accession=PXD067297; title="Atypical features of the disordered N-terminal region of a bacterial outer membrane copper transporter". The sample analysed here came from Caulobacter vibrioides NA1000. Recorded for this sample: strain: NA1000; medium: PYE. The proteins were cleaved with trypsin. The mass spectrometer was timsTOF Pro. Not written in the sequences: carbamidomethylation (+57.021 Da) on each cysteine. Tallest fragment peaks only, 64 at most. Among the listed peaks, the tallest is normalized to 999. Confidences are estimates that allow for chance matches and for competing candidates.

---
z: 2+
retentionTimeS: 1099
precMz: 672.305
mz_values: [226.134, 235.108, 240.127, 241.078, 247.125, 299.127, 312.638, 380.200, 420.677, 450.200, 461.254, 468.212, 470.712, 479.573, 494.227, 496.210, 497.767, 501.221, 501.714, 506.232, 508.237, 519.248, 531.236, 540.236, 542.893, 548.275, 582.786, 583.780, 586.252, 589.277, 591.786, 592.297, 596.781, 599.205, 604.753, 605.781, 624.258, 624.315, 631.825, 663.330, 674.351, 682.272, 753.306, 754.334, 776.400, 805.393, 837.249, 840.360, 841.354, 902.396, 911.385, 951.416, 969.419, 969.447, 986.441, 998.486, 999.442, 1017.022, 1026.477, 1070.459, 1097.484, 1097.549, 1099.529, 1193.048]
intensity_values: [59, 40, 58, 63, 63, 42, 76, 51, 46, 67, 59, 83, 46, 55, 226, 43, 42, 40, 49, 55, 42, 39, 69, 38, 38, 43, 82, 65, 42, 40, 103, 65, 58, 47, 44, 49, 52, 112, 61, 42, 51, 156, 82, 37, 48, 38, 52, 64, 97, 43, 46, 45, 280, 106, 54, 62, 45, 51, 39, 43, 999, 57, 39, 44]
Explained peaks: y(2)+ at 247.125, y(7)-NH3++ at 420.677, b(11)-H2O++ at 540.236, b(12)-H2O++ at 596.781, b(12)++ at 605.781, b(7)+ at 624.315, y(8)-NH3+ at 911.385, b(10)-H2O+ at 951.416, b(10)+ at 969.419, y(9)+ at 999.442, b(11)+ at 1097.484
Best candidate: ASVSAAHTDEQID
Estimated confidence: low, 40%
Precursor neutral mass: 1342.595 Da